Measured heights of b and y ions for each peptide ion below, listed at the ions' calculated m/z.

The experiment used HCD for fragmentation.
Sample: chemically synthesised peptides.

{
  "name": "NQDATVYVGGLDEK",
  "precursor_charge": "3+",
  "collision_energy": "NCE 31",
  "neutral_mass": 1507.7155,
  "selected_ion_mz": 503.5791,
  "Mz": [147.113, 243.109, 276.155, 358.136, 391.182, 429.173, 530.221, 561.288, 618.309, 629.289, 717.378, 792.352, 880.441, 891.421, 1151.594],
  "ab": [19.1, 11.9, 29.7, 6.4, 20.1, 13.5, 1.4, 7.7, 100.0, 6.1, 29.5, 10.6, 12.6, 1.5, 0.6],
  "annotation": ["y1", "b2", "y2", "b3", "y3", "b4", "b5", "y5", "y6", "b6", "y7", "b7", "y8", "b8", "y11"]
}

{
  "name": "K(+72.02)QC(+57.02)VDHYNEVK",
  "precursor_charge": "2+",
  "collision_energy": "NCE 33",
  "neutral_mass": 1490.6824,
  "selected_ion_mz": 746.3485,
  "Mz": [147.113, 246.181, 329.182, 489.267, 652.330, 703.308, 789.389, 904.416],
  "ab": [95.4, 46.4, 100.0, 31.3, 23.4, 19.4, 47.9, 54.6],
  "annotation": ["y1", "y2", "b2", "y4", "y5", "b5", "y6", "y7"]
}

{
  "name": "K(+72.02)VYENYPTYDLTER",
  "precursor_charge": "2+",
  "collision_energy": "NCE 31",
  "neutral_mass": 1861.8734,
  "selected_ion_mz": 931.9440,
  "Mz": [175.119, 300.192, 304.162, 405.209, 463.255, 497.746, 518.293, 579.277, 592.298, 633.320, 636.299, 706.341, 782.352, 796.384, 869.404, 897.431, 966.457, 994.484, 1157.547, 1230.568, 1271.590, 1400.633, 1563.696, 1662.765],
  "ab": [16.9, 50.3, 3.4, 5.0, 21.8, 4.0, 21.9, 1.2, 6.9, 7.5, 0.3, 3.9, 0.4, 5.1, 5.6, 5.1, 0.4, 100.0, 23.6, 0.1, 16.3, 12.5, 25.3, 0.9],
  "annotation": ["y1", "b2", "y2", "y3", "b3", "y8(2+)", "y4", "y9(2+)", "b4", "y5", "y10(2+)", "b5", "y12(2+)", "y6", "b6", "y7", "b7", "y8", "y9", "b9", "y10", "y11", "y12", "y13"]
}

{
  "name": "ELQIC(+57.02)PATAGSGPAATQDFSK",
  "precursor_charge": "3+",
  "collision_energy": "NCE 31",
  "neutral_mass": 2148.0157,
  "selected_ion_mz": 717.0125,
  "Mz": [147.113, 234.145, 243.134, 363.177, 371.193, 381.213, 484.277, 583.278, 624.299, 644.307, 725.346, 741.360, 753.365, 796.384, 833.380, 867.421, 964.473, 984.482, 1021.495, 1108.527, 1165.548],
  "ab": [89.1, 8.5, 100.0, 1.3, 23.5, 6.3, 4.1, 9.9, 2.4, 7.2, 8.4, 5.6, 3.8, 20.2, 0.8, 7.7, 18.2, 1.6, 4.8, 4.7, 5.9],
  "annotation": ["y1", "y2", "b2", "y6(2+)", "b3", "y3", "b4", "y12(2+)", "y5", "b5", "y6", "b6", "y16(2+)", "y7", "y17(2+)", "y8", "y9", "b9", "y10", "y11", "y12"]
}

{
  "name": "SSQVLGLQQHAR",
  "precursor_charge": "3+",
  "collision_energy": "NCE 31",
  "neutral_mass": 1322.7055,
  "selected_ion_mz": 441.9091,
  "Mz": [175.071, 175.119, 246.156, 303.130, 320.170, 376.712, 383.215, 402.198, 405.222, 461.764, 511.274, 572.304, 575.328, 618.844, 639.332, 752.416, 809.438, 922.522, 1021.590],
  "ab": [24.6, 44.8, 25.0, 17.9, 13.6, 18.9, 35.0, 12.6, 79.6, 100.0, 51.0, 1.0, 5.4, 2.4, 51.2, 9.5, 37.9, 14.7, 1.0],
  "annotation": ["b2", "y1", "y2", "b3", "y5(2+)", "y6(2+)", "y3", "b4", "y7(2+)", "y8(2+)", "y4", "b6", "y10(2+)", "y11(2+)", "y5", "y6", "y7", "y8", "y9"]
}

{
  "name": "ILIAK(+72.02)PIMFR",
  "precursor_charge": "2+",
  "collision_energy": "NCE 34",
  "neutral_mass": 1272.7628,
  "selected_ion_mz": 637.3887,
  "Mz": [175.119, 227.175, 322.187, 332.186, 340.259, 411.297, 432.244, 453.228, 566.312, 663.365, 863.481, 934.518, 1047.602, 1160.686],
  "ab": [14.9, 47.7, 2.1, 2.7, 7.0, 1.8, 4.4, 4.0, 2.5, 100.0, 25.6, 76.7, 58.7, 7.4],
  "annotation": ["y1", "b2", "y2", "y5(2+)", "b3", "b4", "y6(2+)", "y3", "y4", "y5", "y6", "y7", "y8", "y9"]
}

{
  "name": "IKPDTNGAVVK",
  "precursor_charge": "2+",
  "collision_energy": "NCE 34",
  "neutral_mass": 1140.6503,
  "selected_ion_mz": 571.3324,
  "Mz": [147.113, 242.186, 246.181, 345.250, 450.743, 473.308, 514.790, 587.351, 688.399, 726.378, 803.426, 900.479],
  "ab": [7.6, 10.2, 3.6, 1.9, 23.3, 1.6, 8.1, 1.6, 13.4, 2.2, 9.8, 100.0],
  "annotation": ["y1", "b2", "y2", "y3", "y9(2+)", "y5", "y10(2+)", "y6", "y7", "b7", "y8", "y9"]
}

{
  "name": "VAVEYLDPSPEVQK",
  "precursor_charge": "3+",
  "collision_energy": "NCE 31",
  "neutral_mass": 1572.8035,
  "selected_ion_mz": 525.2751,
  "Mz": [147.113, 171.113, 270.181, 275.171, 300.671, 374.240, 392.714, 399.224, 450.227, 503.282, 562.287, 600.335, 675.371, 687.367, 702.356, 784.420, 790.398, 887.451, 899.447, 974.483, 1012.531, 1200.578],
  "ab": [41.0, 50.1, 17.9, 21.5, 26.4, 23.9, 25.0, 29.5, 0.4, 17.2, 22.9, 100.0, 23.3, 29.0, 0.5, 51.0, 16.6, 0.3, 7.2, 2.1, 0.5, 3.1],
  "annotation": ["y1", "b2", "b3", "y2", "y5(2+)", "y3", "y7(2+)", "b4", "y8(2+)", "y4", "b5", "y5", "b6", "y6", "y12(2+)", "y7", "b7", "b8", "y8", "b9", "y9", "b11"]
}

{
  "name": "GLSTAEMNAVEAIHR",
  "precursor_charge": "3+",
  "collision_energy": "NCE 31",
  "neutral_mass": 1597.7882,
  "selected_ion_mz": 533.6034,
  "Mz": [156.593, 171.113, 175.119, 248.653, 258.145, 312.178, 359.193, 362.709, 398.227, 425.262, 455.249, 496.299, 520.769, 559.272, 585.290, 620.809, 625.342, 671.333, 690.313, 714.849, 724.410, 795.447, 804.356, 909.490, 1040.531, 1169.573, 1240.610],
  "ab": [2.5, 78.7, 100.0, 0.8, 21.2, 31.0, 0.9, 7.1, 5.6, 9.4, 11.5, 39.6, 8.0, 2.4, 10.5, 23.4, 68.3, 7.1, 4.8, 13.3, 46.6, 26.9, 3.8, 39.5, 19.1, 9.3, 1.8],
  "annotation": ["y2(2+)", "b2", "y1", "y4(2+)", "b3", "y2", "b4", "y6(2+)", "y7(2+)", "y3", "y8(2+)", "y4", "y9(2+)", "b6", "y10(2+)", "y11(2+)", "y5", "y12(2+)", "b7", "y13(2+)", "y6", "y7", "b8", "y8", "y9", "y10", "y11"]
}

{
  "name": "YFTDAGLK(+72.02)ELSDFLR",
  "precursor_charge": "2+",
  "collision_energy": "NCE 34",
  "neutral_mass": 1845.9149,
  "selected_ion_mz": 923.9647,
  "Mz": [175.119, 288.203, 311.139, 412.187, 435.271, 527.214, 550.298, 637.330, 655.272, 750.414, 879.457, 1079.573, 1192.657, 1249.679, 1320.716, 1435.743, 1536.790],
  "ab": [38.9, 5.2, 37.3, 8.1, 48.2, 5.5, 15.1, 35.0, 5.5, 44.7, 57.4, 88.7, 28.7, 100.0, 44.5, 34.5, 42.6],
  "annotation": ["y1", "y2", "b2", "b3", "y3", "b4", "y4", "y5", "b6", "y6", "y7", "y8", "y9", "y10", "y11", "y12", "y13"]
}